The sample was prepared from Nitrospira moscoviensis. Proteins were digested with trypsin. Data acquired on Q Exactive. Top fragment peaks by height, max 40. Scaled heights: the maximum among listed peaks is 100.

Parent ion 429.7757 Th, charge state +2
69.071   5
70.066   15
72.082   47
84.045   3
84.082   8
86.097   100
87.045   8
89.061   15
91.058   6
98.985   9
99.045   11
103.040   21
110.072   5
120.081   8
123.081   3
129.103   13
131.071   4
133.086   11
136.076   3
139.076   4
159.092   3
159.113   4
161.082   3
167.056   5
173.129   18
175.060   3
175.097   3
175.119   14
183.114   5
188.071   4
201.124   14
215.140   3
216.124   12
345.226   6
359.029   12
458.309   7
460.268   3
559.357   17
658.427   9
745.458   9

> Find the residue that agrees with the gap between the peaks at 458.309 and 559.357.
A residue mass of 101.048, that of threonine (T), matches the observed gap of 101.048.

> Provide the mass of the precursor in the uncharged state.
857.537 Da, calculated as (m/z − 1.00728) × 2.

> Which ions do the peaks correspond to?
72.082 [V immonium], 86.097 [L/I immonium], 173.129 [a2], 175.119 [y1], 183.114 [b2-18], 201.124 [b2], 215.140 [int. TL], 345.226 [y3], 458.309 [y4], 559.357 [y5], 658.427 [y6], 745.458 [y7]

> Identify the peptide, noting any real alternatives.
ISVTLLGR
Confidence in the match: confident

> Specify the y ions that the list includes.
y1, y3, y4, y5, y6 and y7.

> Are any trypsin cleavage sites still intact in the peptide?
Zero missed sites.

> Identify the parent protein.
DUF1440 domain-containing protein (NITMOv2_4147, A0A0K2GI48), residues 52 to 59.

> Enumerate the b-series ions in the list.
b2.